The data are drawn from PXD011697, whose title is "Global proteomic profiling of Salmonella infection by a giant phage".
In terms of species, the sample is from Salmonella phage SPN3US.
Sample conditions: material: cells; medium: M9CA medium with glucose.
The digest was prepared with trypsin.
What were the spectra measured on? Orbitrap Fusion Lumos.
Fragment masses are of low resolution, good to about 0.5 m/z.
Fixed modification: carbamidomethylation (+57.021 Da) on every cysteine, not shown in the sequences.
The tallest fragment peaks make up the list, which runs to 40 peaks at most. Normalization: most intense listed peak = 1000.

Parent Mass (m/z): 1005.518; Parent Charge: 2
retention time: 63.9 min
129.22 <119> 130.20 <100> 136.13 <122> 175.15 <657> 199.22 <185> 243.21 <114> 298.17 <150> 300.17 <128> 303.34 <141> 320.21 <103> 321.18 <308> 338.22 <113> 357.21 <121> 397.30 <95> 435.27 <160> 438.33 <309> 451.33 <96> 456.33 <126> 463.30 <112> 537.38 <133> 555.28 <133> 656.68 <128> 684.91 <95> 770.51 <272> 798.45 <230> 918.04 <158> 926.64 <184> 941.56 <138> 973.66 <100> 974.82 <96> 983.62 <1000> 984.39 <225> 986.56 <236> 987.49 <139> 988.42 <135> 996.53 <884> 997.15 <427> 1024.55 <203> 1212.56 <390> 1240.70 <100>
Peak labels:
y1 +R 175.15
y2 +Y 338.22
y3 +I 451.33
y6 +FTA 770.51
y8 +SE 986.56
y10 +PE 1212.56
y11²⁺ +R 684.91
y16²⁺ 926.64
b4 357.21
b5 +V 456.33
b6 +V 555.28
b8 +SR 798.45
b10 +PE 1024.55
b12 +SE 1240.70
y2-H2O 320.21
y2-NH3 321.18
b5-H2O 438.33
b6-H2O 537.38
precursor-H2O²⁺ 996.53
immonium Y 136.13
y8 iso1 987.49
Likeliest peptide: GTPTVVSRPESEFTAIYR, 0.98
Modifications: none
Molecular formula: C89H140N24O29
Matched intensity: 57%
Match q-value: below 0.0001
Precursor neutral mass: 2009.021 Da